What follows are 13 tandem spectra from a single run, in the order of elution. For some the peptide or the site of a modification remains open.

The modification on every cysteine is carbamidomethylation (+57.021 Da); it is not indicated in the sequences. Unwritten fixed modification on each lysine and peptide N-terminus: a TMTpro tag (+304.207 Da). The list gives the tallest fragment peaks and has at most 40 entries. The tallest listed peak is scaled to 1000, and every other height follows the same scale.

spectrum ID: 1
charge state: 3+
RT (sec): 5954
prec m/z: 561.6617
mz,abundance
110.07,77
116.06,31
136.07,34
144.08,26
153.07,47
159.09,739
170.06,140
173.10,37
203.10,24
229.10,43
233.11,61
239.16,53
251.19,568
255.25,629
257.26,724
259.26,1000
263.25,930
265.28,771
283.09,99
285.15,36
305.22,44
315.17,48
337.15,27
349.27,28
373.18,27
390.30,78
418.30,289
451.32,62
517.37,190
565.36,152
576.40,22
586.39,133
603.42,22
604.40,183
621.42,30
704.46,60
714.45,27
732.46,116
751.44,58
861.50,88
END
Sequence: LVSQEAWNK (prob. 99%)
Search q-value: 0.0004
Neutral mass: 1681.963 Da
Fragment annotation: imm. W 159.09, intact tag 305.22, a1 390.30, b1 418.30, y1 451.32, b2 517.37, y2 565.36, a3 576.40, b3-H2O 586.39, b3 604.40, a4 704.46, b4-H2O 714.45, b4 732.46, y3 751.44, b5 861.50

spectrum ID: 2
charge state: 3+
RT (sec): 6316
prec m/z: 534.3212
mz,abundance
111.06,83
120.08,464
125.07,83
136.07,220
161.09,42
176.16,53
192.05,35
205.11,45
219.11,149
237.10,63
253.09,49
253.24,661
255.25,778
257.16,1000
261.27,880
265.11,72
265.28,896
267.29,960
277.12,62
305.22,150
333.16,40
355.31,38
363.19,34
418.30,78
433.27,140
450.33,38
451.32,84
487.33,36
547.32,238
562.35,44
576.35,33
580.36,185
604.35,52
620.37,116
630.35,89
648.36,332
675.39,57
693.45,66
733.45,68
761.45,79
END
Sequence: QNTLFLEK (prob. 99%)
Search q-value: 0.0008
Neutral mass: 1599.942 Da
Fragment annotation: imm. F 120.08, intact tag 305.22, b1 433.27, y1 451.32, b2 547.32, y2-H2O 562.35, y2 580.36, a3 620.37, b3-H2O 630.35, b3 648.36, y3 693.45, a4 733.45, b4 761.45

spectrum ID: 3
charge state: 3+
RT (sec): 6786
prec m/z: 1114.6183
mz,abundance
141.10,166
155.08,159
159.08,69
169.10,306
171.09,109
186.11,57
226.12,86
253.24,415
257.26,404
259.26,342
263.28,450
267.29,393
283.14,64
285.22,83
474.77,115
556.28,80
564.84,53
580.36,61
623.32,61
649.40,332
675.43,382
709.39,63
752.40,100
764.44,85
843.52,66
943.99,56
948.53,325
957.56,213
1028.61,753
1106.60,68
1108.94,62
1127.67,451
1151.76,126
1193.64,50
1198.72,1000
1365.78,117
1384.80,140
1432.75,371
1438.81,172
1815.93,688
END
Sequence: LASVPAGGAVAVSAAPGSAAPAASSAPAAEEK (prob. 99%)
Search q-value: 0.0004
Neutral mass: 3340.833 Da
Fragment annotation: int PG 155.08, int PA 169.10, int PAGG 283.14, y6++ 474.77, y2 580.36, b4 675.43, y3 709.39, y13++ 752.40, b6 843.52, y18++ 943.99, y6 948.53, b8 957.56, b9 1028.61, y8 1106.60, precursor-NH3+++ 1108.94, b10 1127.67, y9 1193.64, b11 1198.72, b13 1384.80, y12 1432.75, y17 1815.93

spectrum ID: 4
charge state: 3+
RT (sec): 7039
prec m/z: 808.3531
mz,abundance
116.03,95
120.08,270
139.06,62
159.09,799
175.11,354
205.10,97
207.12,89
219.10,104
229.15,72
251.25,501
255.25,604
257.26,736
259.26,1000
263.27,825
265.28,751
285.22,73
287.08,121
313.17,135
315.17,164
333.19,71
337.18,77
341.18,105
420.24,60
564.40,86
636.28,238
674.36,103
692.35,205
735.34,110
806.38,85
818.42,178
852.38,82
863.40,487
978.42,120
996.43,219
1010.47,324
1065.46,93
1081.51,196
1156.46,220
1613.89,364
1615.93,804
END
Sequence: DQGSCGSCWAFGAVGAMSDR (prob. 99%)
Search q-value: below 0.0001
Neutral mass: 2422.037 Da
Fragment annotation: imm. F 120.08, imm. W 159.09, b1 420.24, y6 636.28, b4 692.35, y7 735.34, y8 806.38, b5 852.38, y9 863.40, b7-H2O 978.42, b7 996.43, y10 1010.47, y11 1081.51, b8 1156.46

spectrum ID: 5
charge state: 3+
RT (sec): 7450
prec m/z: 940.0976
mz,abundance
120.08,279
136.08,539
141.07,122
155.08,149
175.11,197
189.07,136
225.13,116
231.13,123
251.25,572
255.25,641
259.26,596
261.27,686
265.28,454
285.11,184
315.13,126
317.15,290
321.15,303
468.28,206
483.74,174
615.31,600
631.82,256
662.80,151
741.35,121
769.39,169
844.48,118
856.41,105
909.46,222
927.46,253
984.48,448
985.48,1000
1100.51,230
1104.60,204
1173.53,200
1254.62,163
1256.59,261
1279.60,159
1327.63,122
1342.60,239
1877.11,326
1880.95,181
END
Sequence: YM(+15.99)PGSAGMGTSMAGVDPFTGSSAYR (prob. 90%)
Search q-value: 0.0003
Neutral mass: 2817.271 Da
Fragment annotation: imm. F 120.08, imm. Y 136.08, int PG 155.08, y2-NH3 321.15, b1 468.28, b2 615.31, y7 741.35, b4 769.39, b5 856.41, b6-H2O 909.46, b6 927.46, b7 984.48, y9 985.48, y10 1100.51, y12 1256.59, y13 1327.63, b11-H2O 1342.60

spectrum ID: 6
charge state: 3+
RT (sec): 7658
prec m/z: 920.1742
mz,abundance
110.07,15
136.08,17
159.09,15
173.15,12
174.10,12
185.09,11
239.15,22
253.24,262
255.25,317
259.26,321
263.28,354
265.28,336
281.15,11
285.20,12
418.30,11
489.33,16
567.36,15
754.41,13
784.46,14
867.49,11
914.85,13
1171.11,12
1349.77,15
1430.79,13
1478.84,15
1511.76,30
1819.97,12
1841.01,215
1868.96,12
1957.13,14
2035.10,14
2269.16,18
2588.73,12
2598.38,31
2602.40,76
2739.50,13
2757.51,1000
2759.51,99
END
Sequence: IAPSEMFLSETDKYSK (prob. 90%)
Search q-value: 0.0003
Neutral mass: 2757.501 Da
Fragment annotation: imm. Y 136.08, b1 418.30, b2 489.33, y4++ 567.36, b5-H2O 784.46, y15++ 1171.11, y6 1349.77, y7 1478.84

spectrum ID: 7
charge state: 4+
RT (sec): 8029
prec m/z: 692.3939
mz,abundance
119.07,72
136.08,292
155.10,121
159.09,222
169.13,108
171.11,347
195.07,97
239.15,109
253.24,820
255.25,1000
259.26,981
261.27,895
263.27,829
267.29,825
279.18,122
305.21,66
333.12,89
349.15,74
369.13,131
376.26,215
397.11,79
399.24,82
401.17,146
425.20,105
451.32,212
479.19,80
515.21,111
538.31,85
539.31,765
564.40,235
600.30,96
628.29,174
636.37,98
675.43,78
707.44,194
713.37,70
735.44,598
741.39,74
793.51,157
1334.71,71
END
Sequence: AYPVPTSDNILIQEQTQLK (prob. 90%)
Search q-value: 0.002
Neutral mass: 2765.546 Da
Fragment annotation: imm. Y 136.08, intact tag 305.21, b1 376.26, y1 451.32, int PTSDN 515.21, b2 539.31, y2 564.40, int PTSDNI 628.29, b3 636.37, y3-NH3 675.43, a4 707.44, b4 735.44, y4 793.51

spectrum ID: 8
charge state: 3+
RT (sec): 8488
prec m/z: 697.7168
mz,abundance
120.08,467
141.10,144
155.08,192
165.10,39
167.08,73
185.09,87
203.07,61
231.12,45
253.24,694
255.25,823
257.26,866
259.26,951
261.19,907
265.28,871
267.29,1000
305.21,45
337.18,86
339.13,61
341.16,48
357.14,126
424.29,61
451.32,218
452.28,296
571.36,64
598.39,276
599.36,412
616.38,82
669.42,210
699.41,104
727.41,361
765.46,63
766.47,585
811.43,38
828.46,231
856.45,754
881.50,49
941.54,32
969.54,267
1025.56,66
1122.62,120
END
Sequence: FFQELPGSDPAFK (prob. 99%)
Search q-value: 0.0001
Neutral mass: 2090.129 Da
Fragment annotation: imm. F 120.08, intact tag 305.21, int PGSD 357.14, a1 424.29, y1 451.32, b1 452.28, a2 571.36, y2 598.39, b2 599.36, y3 669.42, a3 699.41, b3 727.41, y4 766.47, y12-H2O++ 811.43, a4 828.46, b4 856.45, y5 881.50, a5 941.54, b5 969.54, y7 1025.56, y8 1122.62

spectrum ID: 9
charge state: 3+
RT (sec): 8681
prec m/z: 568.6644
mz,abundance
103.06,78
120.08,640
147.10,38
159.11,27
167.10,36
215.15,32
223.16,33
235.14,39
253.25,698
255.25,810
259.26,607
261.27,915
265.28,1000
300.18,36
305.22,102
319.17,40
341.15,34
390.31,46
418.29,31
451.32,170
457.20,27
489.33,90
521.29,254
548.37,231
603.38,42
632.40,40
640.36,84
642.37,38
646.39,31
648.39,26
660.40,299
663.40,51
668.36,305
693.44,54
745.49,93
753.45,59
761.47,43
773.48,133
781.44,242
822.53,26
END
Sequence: TDFLIFDPK (prob. 99%)
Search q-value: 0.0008
Neutral mass: 1702.971 Da
Fragment annotation: imm. F 120.08, intact tag 305.22, y1 451.32, b2 521.29, y2 548.37, a3 640.36, y3 663.40, b3 668.36, a4 753.45, b4 781.44

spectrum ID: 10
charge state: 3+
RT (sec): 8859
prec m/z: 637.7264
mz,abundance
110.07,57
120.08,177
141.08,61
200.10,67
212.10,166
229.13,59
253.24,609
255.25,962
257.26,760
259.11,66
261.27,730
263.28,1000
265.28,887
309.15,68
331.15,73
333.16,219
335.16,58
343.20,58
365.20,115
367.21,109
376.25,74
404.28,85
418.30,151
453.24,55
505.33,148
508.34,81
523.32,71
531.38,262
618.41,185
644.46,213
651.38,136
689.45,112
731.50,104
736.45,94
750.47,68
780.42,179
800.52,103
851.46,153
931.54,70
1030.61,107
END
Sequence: LLLSSETLIEGK (prob. 90%)
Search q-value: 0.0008
Neutral mass: 1910.157 Da
Fragment annotation: b1 418.30, y2 508.34, b2 531.38, b3 644.46, b4 731.50, y4 750.47, b5-H2O 800.52, b7-H2O 1030.61

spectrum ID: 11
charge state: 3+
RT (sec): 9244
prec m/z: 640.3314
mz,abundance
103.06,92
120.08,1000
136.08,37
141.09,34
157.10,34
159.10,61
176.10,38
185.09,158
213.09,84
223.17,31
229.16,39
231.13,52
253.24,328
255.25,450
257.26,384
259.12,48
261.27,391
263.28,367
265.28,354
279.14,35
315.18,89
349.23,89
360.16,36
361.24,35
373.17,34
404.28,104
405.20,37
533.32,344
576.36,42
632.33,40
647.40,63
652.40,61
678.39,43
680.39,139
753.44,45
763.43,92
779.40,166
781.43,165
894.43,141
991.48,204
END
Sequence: VEFTFPDFVTEGAR (prob. 99%)
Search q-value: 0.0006
Neutral mass: 1917.972 Da
Fragment annotation: imm. F 120.08, int PD-CO 185.09, int PD 213.09, int FPD 360.16, b1 404.28, b2 533.32, y6 632.33, a3 652.40, b3 680.39, a4 753.44, b4-H2O 763.43, y7 779.40, b4 781.43, y8 894.43, y9 991.48

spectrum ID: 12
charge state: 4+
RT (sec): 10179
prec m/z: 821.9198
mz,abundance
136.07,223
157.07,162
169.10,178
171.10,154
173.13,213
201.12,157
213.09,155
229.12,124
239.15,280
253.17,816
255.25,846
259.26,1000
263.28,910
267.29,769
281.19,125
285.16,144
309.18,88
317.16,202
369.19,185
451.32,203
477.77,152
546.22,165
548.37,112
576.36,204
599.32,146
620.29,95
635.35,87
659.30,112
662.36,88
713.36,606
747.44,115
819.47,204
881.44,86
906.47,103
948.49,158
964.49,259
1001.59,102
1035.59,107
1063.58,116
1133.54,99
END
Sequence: YMNPATVAPDAFDIIDLSAGGQLTTDQR (prob. 60%) or anything else (prob. 40%)
Neutral mass: 3283.650 Da
Fragment annotation: imm. Y 136.07, b2 599.32, y5 620.29, b3 713.36, b5 881.44, b6-H2O 964.49, y11 1133.54

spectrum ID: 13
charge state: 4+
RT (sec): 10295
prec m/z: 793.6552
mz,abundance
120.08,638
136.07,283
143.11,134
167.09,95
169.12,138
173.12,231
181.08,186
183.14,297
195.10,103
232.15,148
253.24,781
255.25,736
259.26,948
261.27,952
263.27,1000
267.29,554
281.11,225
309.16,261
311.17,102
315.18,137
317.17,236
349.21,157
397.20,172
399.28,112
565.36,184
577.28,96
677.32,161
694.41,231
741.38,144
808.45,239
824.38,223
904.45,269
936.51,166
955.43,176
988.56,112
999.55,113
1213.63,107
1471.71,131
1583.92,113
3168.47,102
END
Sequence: LFENQLSGPESLVNIGDVMFTGTADGR (prob. 90%)
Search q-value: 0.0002
Neutral mass: 3170.592 Da
Fragment annotation: imm. F 120.08, y2 232.15, b2 565.36, y7 677.32, b3 694.41, b4 808.45, y8 824.38, b5 936.51, y9 955.43

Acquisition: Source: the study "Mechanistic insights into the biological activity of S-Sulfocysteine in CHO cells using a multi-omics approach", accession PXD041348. Species of origin: Cricetulus griseus. Recorded for this sample: run type: fraction series; strain: CHO-K1 GS; material: cells; extract: tryptic peptides, high pH reversed-phase fraction; fraction: fraction 3. Enzyme used for proteolysis: trypsin. Instrument = timsTOF Pro.